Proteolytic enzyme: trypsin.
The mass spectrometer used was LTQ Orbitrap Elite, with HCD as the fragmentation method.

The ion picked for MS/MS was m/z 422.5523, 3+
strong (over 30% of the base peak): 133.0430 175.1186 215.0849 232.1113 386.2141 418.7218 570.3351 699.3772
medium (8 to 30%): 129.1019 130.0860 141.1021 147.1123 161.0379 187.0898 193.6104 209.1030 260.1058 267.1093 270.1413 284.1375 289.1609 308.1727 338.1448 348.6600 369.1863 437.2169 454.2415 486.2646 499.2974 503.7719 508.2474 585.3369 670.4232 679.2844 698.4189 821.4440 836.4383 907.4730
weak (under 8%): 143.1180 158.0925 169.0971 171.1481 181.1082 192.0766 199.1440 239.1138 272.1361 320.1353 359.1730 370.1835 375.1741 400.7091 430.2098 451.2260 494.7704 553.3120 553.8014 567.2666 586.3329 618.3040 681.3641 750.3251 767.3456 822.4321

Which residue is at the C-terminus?
It is arginine (R).

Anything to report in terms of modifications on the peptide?
Yes. To report: carbamidomethylation on C1.

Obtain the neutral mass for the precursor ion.
The calculation (m/z − 1.00728) × 3 returns 1264.635 Da.

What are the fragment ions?
133.0430 a1, 158.0925 y1-17, 171.1481 internal VV-28, 175.1186 y1, 181.1082 internal AH-28, 193.6104 y3^2+, 199.1440 internal VV, 209.1030 internal AH, 232.1113 a2, 239.1138 internal HE-28, 260.1058 b2, 267.1093 internal HE, 272.1361 y2-17, 284.1375 b5^2+, 289.1609 y2, 308.1727 internal VAH, 320.1353 internal AHE-18, 338.1448 internal AHE, 348.6600 b6^2+, 359.1730 b3, 369.1863 y3-17, 375.1741 b7-18^2+, 386.2141 y3, 418.7218 y7^2+, 430.2098 b4, 437.2169 internal VAHE, 451.2260 internal HEAL, 454.2415 y8^2+, 494.7704 y9-18^2+, 499.2974 y4, 503.7719 y9^2+, 553.3120 y10^2+, 567.2666 b5, 570.3351 y5, 681.3641 y6-18, 699.3772 y6, 767.3456 b7, 836.4383 y7, 907.4730 y8

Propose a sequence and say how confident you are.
{"C(cam)VVAHEALPNR": "confident"}

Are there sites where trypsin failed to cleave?
There are none.

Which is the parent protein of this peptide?
Immunoglobulin heavy constant mu (IGHM, P01871), residues 413 to 423 (not unique: other genes encoding it, 1).

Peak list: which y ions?
y1, y2, y3, y4, y5, y6, y7, y8, y9 and y10.